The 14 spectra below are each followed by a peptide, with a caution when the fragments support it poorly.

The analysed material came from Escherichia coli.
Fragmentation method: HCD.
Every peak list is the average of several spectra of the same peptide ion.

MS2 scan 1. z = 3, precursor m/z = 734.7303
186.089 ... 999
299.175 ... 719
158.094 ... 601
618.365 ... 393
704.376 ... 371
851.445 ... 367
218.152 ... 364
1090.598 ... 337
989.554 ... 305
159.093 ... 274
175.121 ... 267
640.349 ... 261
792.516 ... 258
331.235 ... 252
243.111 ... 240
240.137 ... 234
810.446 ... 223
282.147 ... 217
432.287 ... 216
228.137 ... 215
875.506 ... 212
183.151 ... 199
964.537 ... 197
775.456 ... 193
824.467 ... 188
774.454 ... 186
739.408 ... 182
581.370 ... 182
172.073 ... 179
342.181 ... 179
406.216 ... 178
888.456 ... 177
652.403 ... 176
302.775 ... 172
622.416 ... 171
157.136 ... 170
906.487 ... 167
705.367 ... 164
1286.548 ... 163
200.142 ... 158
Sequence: NAINAGVVALSTTN(deam)TGVWTLAK
How sure: 0.65
Other candidates: NAIN(deam)AGVVALSTTNTGVWTLAK (confidence 0.30)
Localization is not certain.
Peak annotations for the first candidate:
| m/z | ion |
|---|---|
| 158.094 | a2 |
| 159.093 | W immonium |
| 186.089 | b2 |
| 200.142 | y2-H2O |
| 218.152 | y2 |
| 228.137 | int(IN) |
| 243.111 | int(NAG) |
| 282.147 | b3-NH3 |
| 299.175 | b3 |
| 331.235 | y3 |
| 342.181 | int(NAGV) |
| 432.287 | y4 |
| 618.365 | y5 |
| 640.349 | b7 |
| 739.408 | b8 |
| 774.454 | y7 |
| 810.446 | b9 |
| 851.445 | y17-NH3 2+ |
| 875.506 | y8 |

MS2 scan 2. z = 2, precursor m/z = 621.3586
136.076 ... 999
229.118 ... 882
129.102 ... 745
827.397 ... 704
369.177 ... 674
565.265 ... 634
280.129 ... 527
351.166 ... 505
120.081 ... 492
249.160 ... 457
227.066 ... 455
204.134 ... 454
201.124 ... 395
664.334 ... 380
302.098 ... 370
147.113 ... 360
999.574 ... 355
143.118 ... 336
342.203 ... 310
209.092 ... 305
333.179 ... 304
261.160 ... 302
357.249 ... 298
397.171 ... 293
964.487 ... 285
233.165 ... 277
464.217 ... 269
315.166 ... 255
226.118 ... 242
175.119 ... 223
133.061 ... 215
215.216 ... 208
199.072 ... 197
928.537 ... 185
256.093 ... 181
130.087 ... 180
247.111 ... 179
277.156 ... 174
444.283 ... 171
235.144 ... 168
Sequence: NKAEELLSPLK
How sure: 0.90
Other candidates: n/a
Stretches of unproven order: N1-K2, E4-L7, P9-L10
Peak annotations:
| m/z | ion |
|---|---|
| 129.102 | y1-H2O |
| 130.087 | y1-NH3 |
| 147.113 | y1 |
| 226.118 | b2-NH3 |
| 357.249 | y3 |
| 444.283 | y4 |
| 928.537 | y8 |
| 999.574 | y9 |

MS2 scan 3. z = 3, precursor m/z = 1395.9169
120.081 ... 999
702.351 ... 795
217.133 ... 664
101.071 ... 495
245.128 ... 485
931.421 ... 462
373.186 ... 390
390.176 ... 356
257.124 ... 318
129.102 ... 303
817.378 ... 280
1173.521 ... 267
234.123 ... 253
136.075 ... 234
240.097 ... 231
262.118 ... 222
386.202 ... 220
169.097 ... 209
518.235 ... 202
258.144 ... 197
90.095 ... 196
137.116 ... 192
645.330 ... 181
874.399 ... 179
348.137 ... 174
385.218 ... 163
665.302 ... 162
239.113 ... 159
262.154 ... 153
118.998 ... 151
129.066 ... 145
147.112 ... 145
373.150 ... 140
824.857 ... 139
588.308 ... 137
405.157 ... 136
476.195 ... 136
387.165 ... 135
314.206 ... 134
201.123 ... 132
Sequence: NFQQFFGDDSPFC(cam)QEGSPFQSSPFCQGGQGGN(deam)GGGQQQK
How sure: 0.90
Other candidates: n/a
Stretches of unproven order: N1-F2, F6-S22, P23-Q26, G27-Q29, G35-Q38
Peak annotations:
| m/z | ion |
|---|---|
| 101.071 | Q immonium |
| 120.081 | F immonium |
| 129.102 | y1-H2O |
| 147.112 | y1 |
| 217.133 | int(PF-CO) |
| 234.123 | a2 |
| 245.128 | int(PF) |
| 257.124 | int(QQ) |
| 258.144 | y2-NH3 |
| 262.118 | b2 |
| 348.137 | int(PFC) |
| 373.150 | b3-NH3 |
| 373.186 | int(PFQ) |
| 385.218 | y3-H2O |
| 386.202 | y3-NH3 |
| 390.176 | b3 |
| 405.157 | int(PFC(cam)) |
| 476.195 | int(PFCQ) |
| 518.235 | b4 |
| 588.308 | y5 |
| 645.330 | y6 |
| 665.302 | b5 |
| 702.351 | y7 |
| 817.378 | y8 |
| 824.857 | y17 2+ |
| 874.399 | y9 |
| 931.421 | y10 |
| 1173.521 | y13 |

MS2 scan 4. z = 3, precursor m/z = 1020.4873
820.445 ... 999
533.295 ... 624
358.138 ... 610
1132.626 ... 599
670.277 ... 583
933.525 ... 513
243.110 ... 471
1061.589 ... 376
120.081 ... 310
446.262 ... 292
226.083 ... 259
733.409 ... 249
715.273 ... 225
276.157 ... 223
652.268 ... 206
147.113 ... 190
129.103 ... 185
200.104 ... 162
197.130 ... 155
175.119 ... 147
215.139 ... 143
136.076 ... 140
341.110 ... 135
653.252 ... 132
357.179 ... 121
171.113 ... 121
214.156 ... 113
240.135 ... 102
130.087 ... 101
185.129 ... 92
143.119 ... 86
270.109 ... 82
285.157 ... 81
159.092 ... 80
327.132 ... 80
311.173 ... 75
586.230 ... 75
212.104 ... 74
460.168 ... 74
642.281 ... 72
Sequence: NQDPTNPMENN(deam)ELTSQLAQISTVSGIEK
How sure: 0.45
Other candidates: NQDPTNPMEN(deam)NELTSQLAQISTVSGIEK (confidence 0.45)
Localization is not certain.
Peak annotations for the first candidate:
| m/z | ion |
|---|---|
| 129.103 | y1-H2O |
| 130.087 | y1-NH3 |
| 143.119 | int(GI-CO) |
| 147.113 | y1 |
| 171.113 | int(GI) |
| 185.129 | int(LA) |
| 197.130 | int(LT-H2O) |
| 200.104 | int(AQ) |
| 212.104 | int(NP) |
| 215.139 | int(LT) |
| 226.083 | b2-NH3 |
| 243.110 | b2 |
| 276.157 | y2 |
| 341.110 | b3-NH3 |
| 358.138 | b3 |
| 446.262 | y4 |
| 533.295 | y5 |
| 642.281 | a6 |
| 652.268 | b6-H2O |
| 653.252 | b6-NH3 |
| 670.277 | b6 |
| 733.409 | y7 |
| 820.445 | y8 |
| 933.525 | y9 |
| 1061.589 | y10 |
| 1132.626 | y11 |

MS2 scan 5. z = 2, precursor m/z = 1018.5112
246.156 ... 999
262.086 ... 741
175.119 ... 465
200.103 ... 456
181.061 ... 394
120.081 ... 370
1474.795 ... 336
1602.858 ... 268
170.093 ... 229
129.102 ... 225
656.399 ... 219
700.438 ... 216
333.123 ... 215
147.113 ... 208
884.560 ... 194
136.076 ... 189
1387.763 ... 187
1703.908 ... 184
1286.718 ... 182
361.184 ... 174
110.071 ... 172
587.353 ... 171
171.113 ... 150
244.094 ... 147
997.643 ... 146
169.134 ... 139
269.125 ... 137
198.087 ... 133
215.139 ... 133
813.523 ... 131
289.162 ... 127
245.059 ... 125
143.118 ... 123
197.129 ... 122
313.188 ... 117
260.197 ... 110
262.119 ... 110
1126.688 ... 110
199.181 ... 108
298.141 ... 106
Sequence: NM(ox)ATGASTC(cam)ELAILLIDAR
How sure: 0.99
Other candidates: n/a
Stretches of unproven order: N1-M2, G5-A6
Peak annotations:
| m/z | ion |
|---|---|
| 175.119 | y1 |
| 198.087 | b2-CH4SO |
| 245.059 | b2-NH3 |
| 246.156 | y2 |
| 262.086 | b2 |
| 269.125 | b3-CH4SO |
| 333.123 | b3 |
| 361.184 | y3 |
| 587.353 | y5 |
| 700.438 | y6 |
| 813.523 | y7 |
| 884.560 | y8 |
| 997.643 | y9 |
| 1126.688 | y10 |
| 1286.718 | y11 |
| 1387.763 | y12 |
| 1474.795 | y13 |
| 1602.858 | y15 |
| 1703.908 | y16 |

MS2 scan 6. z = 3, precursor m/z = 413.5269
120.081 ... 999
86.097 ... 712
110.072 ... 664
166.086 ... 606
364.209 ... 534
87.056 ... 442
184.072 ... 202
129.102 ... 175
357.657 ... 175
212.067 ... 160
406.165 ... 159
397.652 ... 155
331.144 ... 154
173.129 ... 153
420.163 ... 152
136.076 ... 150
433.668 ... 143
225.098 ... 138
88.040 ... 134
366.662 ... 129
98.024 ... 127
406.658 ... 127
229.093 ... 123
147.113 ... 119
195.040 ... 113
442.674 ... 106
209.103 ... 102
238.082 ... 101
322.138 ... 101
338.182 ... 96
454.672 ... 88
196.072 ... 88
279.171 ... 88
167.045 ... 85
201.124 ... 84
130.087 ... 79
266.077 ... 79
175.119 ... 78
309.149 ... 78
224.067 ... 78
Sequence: NNAGGHANHSLF
How sure: 0.90
Other candidates: n/a
Stretches of unproven order: A3-A7, N8-S10
Peak annotations:
| m/z | ion |
|---|---|
| 86.097 | L/I immonium |
| 87.056 | a1 |
| 110.072 | H immonium |
| 120.081 | F immonium |
| 166.086 | y1 |
| 173.129 | int(SL-CO) |
| 201.124 | int(SL) |
| 209.103 | int(HA) |
| 212.067 | b2-NH3 |
| 225.098 | int(HS) |
| 229.093 | b2 |
| 279.171 | y2 |
| 309.149 | y5 2+ |
| 338.182 | int(HSL) |

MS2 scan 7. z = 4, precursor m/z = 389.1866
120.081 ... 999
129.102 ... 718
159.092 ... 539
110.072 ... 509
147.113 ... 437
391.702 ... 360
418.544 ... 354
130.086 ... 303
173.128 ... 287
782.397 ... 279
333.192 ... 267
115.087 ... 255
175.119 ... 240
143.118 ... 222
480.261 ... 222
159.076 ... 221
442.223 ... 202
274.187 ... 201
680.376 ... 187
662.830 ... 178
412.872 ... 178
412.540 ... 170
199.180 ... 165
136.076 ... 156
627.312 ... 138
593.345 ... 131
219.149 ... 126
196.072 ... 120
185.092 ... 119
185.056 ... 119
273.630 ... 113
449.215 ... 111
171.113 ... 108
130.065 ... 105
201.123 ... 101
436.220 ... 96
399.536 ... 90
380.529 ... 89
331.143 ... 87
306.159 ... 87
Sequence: NN(deam)AGGHANHSLFWK
How sure: 0.50
Other candidates: N(deam)NAGGHANHSLFWK (confidence 0.45)
Localization is not certain.
Peak annotations for the first candidate:
| m/z | ion |
|---|---|
| 110.072 | H immonium |
| 120.081 | F immonium |
| 129.102 | y1-H2O |
| 130.086 | y1-NH3 |
| 147.113 | y1 |
| 159.092 | W immonium |
| 173.128 | int(SL-CO) |
| 201.123 | int(SL) |
| 333.192 | y2 |
| 380.529 | y9 3+ |
| 399.536 | y10 3+ |
| 418.544 | y11 3+ |
| 442.223 | y12 3+ |
| 480.261 | y3 |
| 593.345 | y4 |
| 627.312 | y11 2+ |
| 662.830 | y12 2+ |
| 680.376 | y5 |

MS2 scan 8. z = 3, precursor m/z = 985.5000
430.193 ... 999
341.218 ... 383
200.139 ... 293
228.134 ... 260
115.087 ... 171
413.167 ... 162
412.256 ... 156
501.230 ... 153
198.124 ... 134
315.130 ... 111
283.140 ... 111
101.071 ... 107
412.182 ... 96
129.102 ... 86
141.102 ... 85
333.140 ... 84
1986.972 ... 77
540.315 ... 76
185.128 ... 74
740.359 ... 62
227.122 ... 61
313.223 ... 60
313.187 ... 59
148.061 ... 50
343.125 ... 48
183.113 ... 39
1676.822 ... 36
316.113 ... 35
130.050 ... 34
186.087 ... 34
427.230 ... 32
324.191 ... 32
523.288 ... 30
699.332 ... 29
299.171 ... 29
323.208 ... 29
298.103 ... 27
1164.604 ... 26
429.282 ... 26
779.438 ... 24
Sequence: NLLAQPAAGTTEAKPAPAPQADTPAAAPQGE
How sure: 0.90
Other candidates: n/a
Stretches of unproven order: N1-L2, P6-A8, G9-T23, P24-A26, Q29-G30
Peak annotations:
| m/z | ion |
|---|---|
| 101.071 | Q immonium |
| 130.050 | y1-H2O |
| 148.061 | y1 |
| 185.128 | int(LA) |
| 186.087 | int(QG) |
| 200.139 | a2 |
| 228.134 | b2 |
| 283.140 | int(PQG) |
| 313.187 | int(LAQ) |
| 313.223 | a3 |
| 315.130 | y3-H2O |
| 316.113 | y3-NH3 |
| 323.208 | b3-H2O |
| 324.191 | b3-NH3 |
| 333.140 | y3 |
| 341.218 | b3 |
| 412.182 | y4-H2O |
| 412.256 | b4 |
| 413.167 | y4-NH3 |
| 430.193 | y4 |
| 501.230 | y5 |
| 523.288 | b5-NH3 |
| 540.315 | b5 |
| 740.359 | y8 |
| 779.438 | b8 |

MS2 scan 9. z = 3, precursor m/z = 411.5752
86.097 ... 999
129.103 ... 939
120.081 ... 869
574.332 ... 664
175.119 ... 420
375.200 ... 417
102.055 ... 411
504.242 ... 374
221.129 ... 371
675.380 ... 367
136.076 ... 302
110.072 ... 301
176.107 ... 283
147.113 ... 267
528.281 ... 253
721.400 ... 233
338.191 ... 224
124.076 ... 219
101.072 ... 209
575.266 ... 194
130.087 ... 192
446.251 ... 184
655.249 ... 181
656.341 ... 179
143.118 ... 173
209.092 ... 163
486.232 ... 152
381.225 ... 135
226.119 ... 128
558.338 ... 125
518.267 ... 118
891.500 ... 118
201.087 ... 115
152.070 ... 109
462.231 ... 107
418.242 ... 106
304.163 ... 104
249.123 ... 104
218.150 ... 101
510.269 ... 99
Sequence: NKVGIYSRPAK
How sure: 0.99
Other candidates: n/a
Stretches of unproven order: N1-V3, G4-I5, S7-P9
Peak annotations:
| m/z | ion |
|---|---|
| 86.097 | L/I immonium |
| 129.103 | y1-H2O |
| 130.087 | y1-NH3 |
| 136.076 | Y immonium |
| 147.113 | y1 |
| 218.150 | y2 |
| 226.119 | b2-NH3 |
| 338.191 | b6 2+ |
| 381.225 | b4-H2O |
| 446.251 | y8 2+ |
| 558.338 | y5 |
| 675.380 | b6 |
| 721.400 | y6 |
| 891.500 | y8 |

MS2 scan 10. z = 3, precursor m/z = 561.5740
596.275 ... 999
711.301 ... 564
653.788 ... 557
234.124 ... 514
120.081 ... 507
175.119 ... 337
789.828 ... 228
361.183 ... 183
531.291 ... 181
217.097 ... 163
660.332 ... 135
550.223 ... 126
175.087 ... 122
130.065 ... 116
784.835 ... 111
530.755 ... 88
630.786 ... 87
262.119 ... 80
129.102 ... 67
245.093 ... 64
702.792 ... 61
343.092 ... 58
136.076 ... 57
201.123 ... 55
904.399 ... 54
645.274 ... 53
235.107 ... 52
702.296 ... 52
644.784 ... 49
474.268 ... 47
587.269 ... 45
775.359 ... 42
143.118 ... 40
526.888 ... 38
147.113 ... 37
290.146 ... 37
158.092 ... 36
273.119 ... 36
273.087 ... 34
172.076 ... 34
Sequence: NFDN(deam)MREDEGLADR
How sure: 0.99
Other candidates: n/a
Stretches of unproven order: none
Peak annotations:
| m/z | ion |
|---|---|
| 120.081 | F immonium |
| 158.092 | y1-NH3 |
| 175.119 | y1 |
| 234.124 | a2 |
| 245.093 | b2-NH3 |
| 262.119 | b2 |
| 273.119 | y2-NH3 |
| 290.146 | y2 |
| 361.183 | y3 |
| 474.268 | y4 |
| 530.755 | y9 2+ |
| 531.291 | y5 |
| 587.269 | y10-H2O 2+ |
| 596.275 | y10 2+ |
| 644.784 | y11-H2O 2+ |
| 645.274 | y11-NH3 2+ |
| 653.788 | y11 2+ |
| 660.332 | y6 |
| 702.296 | y12-H2O 2+ |
| 702.792 | y12-NH3 2+ |
| 711.301 | y12 2+ |
| 775.359 | y7 |
| 784.835 | y13 2+ |
| 904.399 | y8 |

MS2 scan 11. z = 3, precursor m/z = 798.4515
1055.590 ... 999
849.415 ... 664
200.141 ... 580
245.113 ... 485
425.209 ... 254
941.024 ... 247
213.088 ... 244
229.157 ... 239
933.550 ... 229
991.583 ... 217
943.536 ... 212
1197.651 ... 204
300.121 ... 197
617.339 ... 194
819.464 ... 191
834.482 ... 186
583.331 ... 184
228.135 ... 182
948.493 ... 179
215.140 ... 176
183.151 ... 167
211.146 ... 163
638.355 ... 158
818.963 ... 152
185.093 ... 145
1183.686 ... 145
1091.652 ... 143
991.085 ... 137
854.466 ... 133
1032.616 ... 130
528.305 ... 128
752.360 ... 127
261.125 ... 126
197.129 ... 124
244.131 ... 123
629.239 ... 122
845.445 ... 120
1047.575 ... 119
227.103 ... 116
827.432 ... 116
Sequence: PDSLTSQLLAALKPLIDQGGLSR
How sure: 0.90
Other candidates: n/a
Stretches of unproven order: P1-D2, T5-L12, P14-L15, I16-D17, Q18-R23
Peak annotations:
| m/z | ion |
|---|---|
| 185.093 | a2 |
| 213.088 | b2 |
| 228.135 | int(GGL) |
| 300.121 | b3 |
| 528.305 | y10 2+ |
| 617.339 | y6 |
| 827.432 | y8-H2O |
| 845.445 | y8 |
| 991.085 | y19 2+ |
| 991.583 | y19 2+ iso1 |
| 1055.590 | y10 |
| 1183.686 | y11 |

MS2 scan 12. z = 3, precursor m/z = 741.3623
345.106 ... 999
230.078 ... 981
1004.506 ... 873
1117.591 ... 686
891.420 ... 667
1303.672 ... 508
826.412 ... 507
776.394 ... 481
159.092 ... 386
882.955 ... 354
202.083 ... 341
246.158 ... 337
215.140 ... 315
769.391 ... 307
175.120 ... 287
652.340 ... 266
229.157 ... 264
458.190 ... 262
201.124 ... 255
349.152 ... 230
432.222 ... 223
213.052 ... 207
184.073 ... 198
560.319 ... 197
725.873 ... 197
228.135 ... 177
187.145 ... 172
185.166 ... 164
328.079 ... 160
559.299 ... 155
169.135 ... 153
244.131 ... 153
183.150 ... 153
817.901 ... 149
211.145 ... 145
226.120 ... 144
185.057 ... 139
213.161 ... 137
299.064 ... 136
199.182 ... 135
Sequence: NDDLLNSFWLLDSEKGEAR
How sure: 0.99
Other candidates: n/a
Stretches of unproven order: N1-D2, S13-E14, G16-E17
Peak annotations:
| m/z | ion |
|---|---|
| 159.092 | W immonium |
| 175.120 | y1 |
| 202.083 | a2 |
| 213.052 | b2-NH3 |
| 228.135 | int(LN) |
| 230.078 | b2 |
| 246.158 | y2 |
| 328.079 | b3-NH3 |
| 345.106 | b3 |
| 349.152 | int(NSF) |
| 432.222 | y4 |
| 458.190 | b4 |
| 559.299 | y10 2+ |
| 560.319 | y5 |
| 652.340 | y11 2+ |
| 725.873 | y12 2+ |
| 769.391 | y13 2+ |
| 776.394 | y7 |
| 817.901 | y14-NH3 2+ |
| 826.412 | y14 2+ |
| 882.955 | y15 2+ |
| 891.420 | y8 |
| 1004.506 | y9 |
| 1117.591 | y10 |
| 1303.672 | y11 |

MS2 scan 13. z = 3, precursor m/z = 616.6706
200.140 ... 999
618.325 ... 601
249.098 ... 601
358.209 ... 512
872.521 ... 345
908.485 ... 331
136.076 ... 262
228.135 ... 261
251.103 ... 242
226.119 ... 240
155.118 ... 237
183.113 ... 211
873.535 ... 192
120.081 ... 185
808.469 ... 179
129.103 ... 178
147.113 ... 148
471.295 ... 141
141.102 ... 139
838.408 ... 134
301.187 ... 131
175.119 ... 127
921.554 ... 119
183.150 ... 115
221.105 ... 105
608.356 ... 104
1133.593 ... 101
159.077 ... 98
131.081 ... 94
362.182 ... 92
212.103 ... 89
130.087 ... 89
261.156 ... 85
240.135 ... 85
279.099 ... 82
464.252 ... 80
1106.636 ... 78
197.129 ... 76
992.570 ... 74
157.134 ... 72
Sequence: NIGSLGAENALSLHLPNK
How sure: 0.99
Other candidates: n/a
Stretches of unproven order: N1-I2, G3-E8, N9-A10, S12-L13
Peak annotations:
| m/z | ion |
|---|---|
| 129.103 | y1-H2O |
| 130.087 | y1-NH3 |
| 131.081 | y2 2+ |
| 147.113 | y1 |
| 200.140 | a2 |
| 212.103 | int(PN) |
| 228.135 | b2 |
| 261.156 | y2 |
| 358.209 | y3 |
| 471.295 | y4 |
| 608.356 | y5 |
| 808.469 | y7 |
| 838.408 | b9-H2O |
| 921.554 | y8 |
| 1106.636 | y10 |

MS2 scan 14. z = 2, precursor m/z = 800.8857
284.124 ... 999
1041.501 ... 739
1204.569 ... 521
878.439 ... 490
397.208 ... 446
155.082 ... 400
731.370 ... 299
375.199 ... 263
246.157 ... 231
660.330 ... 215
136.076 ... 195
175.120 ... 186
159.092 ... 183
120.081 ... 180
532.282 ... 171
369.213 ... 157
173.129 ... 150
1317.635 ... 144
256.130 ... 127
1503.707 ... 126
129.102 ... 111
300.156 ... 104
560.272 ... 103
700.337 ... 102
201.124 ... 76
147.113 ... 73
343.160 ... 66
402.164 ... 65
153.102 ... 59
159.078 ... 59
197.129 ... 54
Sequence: PGELYYFAGIDEAR
How sure: 0.99
Other candidates: n/a
Stretches of unproven order: G9-D11
Peak annotations:
| m/z | ion |
|---|---|
| 120.081 | F immonium |
| 136.076 | Y immonium |
| 155.082 | b2 |
| 175.120 | y1 |
| 246.157 | y2 |
| 256.130 | a3 |
| 284.124 | b3 |
| 300.156 | int(GEL) |
| 369.213 | a4 |
| 375.199 | y3 |
| 397.208 | b4 |
| 532.282 | a5 |
| 560.272 | b5 |
| 660.330 | y6 |
| 731.370 | y7 |
| 878.439 | y8 |
| 1041.501 | y9 |
| 1204.569 | y10 |
| 1317.635 | y11 |
| 1503.707 | y13 |